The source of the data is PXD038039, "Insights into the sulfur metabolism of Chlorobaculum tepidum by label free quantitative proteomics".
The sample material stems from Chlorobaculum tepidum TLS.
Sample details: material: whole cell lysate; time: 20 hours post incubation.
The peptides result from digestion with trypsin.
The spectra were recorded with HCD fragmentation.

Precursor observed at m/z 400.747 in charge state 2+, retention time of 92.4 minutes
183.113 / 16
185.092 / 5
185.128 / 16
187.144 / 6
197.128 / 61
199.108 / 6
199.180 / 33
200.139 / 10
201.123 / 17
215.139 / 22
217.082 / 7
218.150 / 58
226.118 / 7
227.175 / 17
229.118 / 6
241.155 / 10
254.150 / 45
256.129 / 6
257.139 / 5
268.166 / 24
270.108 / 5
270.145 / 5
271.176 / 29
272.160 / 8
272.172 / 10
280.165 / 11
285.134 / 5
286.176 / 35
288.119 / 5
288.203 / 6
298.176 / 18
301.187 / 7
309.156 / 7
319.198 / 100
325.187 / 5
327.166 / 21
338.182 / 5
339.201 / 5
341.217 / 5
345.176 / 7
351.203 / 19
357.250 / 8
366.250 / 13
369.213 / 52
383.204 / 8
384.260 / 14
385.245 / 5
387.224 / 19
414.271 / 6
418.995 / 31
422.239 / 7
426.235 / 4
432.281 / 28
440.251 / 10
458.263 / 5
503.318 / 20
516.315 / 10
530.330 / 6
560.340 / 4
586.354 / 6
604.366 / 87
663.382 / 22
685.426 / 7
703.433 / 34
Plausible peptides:
* PVTAITAK (99%)
Molecular formula: C36H65N9O11; Theoretical neutral mass: 799.4804 Da; Intensity explained: 66%; Protein: Heterodisulfide reductase, subunit C/succinate dehydrogenase, subunit C (CT1245, Q8KD12); Protein's organism: Chlorobaculum tepidum; Termini: one end was not made by the enzyme
Annotated peaks: [(319.198, "y3"), (604.366, "y6"), (197.128, "b2"), (218.150, "y2"), (369.213, "b4"), (254.150, "int VTA-H2O"), (286.176, "int TAI"), (703.433, "y7"), (432.281, "y4"), (268.166, "int TAI-H2O"), (215.139, "int IT"), (503.318, "y5"), (351.203, "b4-H2O"), (387.224, "int TAIT"), (298.176, "b3"), (201.123, "y2-NH3"), (185.128, "int AI"), (280.165, "b3-H2O"), (200.139, "y2-H2O"), (272.160, "int VTA"), (301.187, "y3-H2O"), (685.426, "y7-H2O"), (414.271, "y4-H2O"), (586.354, "y6-H2O"), (187.144, "int IT-CO"), (385.245, "int VTAI"), (341.217, "a4")]